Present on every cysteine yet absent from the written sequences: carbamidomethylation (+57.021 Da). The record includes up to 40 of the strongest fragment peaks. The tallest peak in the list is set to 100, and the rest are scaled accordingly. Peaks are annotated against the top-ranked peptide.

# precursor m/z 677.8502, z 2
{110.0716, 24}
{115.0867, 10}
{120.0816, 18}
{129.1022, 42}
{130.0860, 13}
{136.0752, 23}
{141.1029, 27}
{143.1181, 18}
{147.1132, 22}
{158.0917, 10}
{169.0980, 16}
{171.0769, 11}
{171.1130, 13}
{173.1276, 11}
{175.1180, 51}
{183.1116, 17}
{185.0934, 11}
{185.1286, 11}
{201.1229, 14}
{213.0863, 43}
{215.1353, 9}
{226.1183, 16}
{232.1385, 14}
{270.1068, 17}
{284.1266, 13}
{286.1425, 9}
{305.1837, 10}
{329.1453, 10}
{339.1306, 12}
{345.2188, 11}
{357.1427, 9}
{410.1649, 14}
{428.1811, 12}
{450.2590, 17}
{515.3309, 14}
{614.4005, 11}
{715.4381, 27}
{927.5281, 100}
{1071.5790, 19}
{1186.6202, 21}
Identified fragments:
y9	927.5281
y1	175.1180
int PD	213.0863
y7	715.4381
a2	141.1029
y12	1186.6202
y11	1071.5790
int VA-CO	143.1181
int TV-H2O	183.1116
int PDG	270.1068
b2	169.0980
y2	232.1385
y5	515.3309
b5-H2O	410.1649
int TV	201.1229
int VA	171.1130
b3	284.1266
b5	428.1811
int SP	185.0934
y3	345.2188
int TV-CO	173.1276
y6	614.4005
y1-NH3	158.0917
int PDGS	357.1427
Best candidate: APDGSPDTVAVIGR
Certainty: 99%
Modified residues: none
Precursor mass error: -2.2 ppm
Protein's organism: Mycobacterium tuberculosis

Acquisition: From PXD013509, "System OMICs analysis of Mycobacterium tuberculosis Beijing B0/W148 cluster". The specimen is from Mycobacterium tuberculosis. Recorded for this sample: material: cells; medium: Middlebrook 7H9 with OADC; extract: whole-cell lysate, in-gel trypsin digest. The protease used was trypsin. Measured on Q Exactive.